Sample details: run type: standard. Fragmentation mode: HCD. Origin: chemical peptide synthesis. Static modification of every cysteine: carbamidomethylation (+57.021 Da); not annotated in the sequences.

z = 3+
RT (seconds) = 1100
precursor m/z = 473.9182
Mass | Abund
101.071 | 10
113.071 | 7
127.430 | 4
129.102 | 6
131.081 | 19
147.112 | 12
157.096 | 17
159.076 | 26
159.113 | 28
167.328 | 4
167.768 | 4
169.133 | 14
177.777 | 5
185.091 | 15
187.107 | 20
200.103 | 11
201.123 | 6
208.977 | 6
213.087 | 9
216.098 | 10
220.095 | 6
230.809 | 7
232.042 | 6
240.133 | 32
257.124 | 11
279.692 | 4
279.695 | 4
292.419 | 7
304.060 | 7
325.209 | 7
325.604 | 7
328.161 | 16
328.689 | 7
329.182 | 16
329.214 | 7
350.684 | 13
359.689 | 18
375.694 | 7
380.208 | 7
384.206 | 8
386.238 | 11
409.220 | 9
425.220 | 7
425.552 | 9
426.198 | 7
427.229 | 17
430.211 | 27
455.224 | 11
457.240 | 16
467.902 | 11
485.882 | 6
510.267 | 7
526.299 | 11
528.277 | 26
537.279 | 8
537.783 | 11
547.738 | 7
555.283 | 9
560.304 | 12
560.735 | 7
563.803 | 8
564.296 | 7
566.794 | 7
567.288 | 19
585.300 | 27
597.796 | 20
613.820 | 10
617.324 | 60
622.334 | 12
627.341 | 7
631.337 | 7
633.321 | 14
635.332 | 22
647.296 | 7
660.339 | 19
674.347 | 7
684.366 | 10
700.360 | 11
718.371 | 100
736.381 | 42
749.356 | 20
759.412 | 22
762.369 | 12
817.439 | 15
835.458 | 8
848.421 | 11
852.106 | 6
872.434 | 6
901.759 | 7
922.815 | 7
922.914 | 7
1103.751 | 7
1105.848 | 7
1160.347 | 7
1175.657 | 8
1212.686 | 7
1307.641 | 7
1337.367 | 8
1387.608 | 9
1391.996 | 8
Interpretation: GTVAQQVTGSSGTVK
Match confidence: 99%
Modified residues: none
Molecular formula: C58H102N18O23
Intensity explained: 47%
Observed mass: 1418.733 Da
Fragment assignments:
718.371,y8-18
617.324,y7-18
736.381,y8
240.133,b3-18
585.300,b6
159.076,b2
635.332,y7
567.288,b6-18
131.081,a2
359.689,y8-18^2
427.229,internal VAQQ
457.240,b5
329.182,b4
328.161,internal AQQ
817.439,y9-18
560.304,y6-18
622.334,y13-18^2
147.112,y1
257.124,internal QQ
386.238,y4-18
537.783,y11-18^2 M+1
200.103,internal AQ
101.071,Q immonium
684.366,b7
409.220,y9-18^2
537.279,y11-18^2
835.458,y9
329.214,y3-18
631.337,y13^2
201.123,internal TV
129.102,y1-18